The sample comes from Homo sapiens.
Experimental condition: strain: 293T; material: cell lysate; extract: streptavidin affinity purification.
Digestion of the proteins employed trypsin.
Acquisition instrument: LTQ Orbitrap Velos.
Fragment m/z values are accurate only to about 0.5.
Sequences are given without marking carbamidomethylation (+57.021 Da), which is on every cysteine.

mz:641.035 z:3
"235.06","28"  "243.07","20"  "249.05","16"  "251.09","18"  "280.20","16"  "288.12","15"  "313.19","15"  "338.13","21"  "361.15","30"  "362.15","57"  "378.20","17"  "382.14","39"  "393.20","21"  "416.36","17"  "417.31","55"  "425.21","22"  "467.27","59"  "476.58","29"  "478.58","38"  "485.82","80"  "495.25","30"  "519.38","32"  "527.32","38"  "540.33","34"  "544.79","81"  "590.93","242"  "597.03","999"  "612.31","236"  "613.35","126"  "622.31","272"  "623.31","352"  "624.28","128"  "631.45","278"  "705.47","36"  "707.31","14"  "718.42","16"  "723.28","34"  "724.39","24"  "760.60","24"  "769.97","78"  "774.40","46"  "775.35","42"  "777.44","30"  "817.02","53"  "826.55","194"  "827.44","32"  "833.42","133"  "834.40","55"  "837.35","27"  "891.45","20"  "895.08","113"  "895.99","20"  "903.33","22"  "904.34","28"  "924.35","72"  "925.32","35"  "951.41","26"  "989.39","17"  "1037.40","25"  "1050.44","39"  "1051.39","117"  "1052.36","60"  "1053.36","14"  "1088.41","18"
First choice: K[Label:2H(4)]HLEINPDHPIVETLR[Label:13C(6)], very high
Mods: a SILAC label on K1 and a heavy SILAC label on R16 | Matched intensity: 48% | Bonds covered: 7 of 15 | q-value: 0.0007 | Species: Homo sapiens | Measured neutral mass: 1920.083 Da
Interpreted peaks: 597.03 y15 3+, 623.31 y5, 826.55 y14 2+, 833.42 y7, 624.28 y5 iso1, 895.08 y15 2+, 544.79 b9 2+, 485.82 y8 2+, 769.97 y13 2+, 417.31 y7 2+, 834.40 y7 iso1, 705.47 y12 2+, 495.25 b4-NH3, 951.41 b8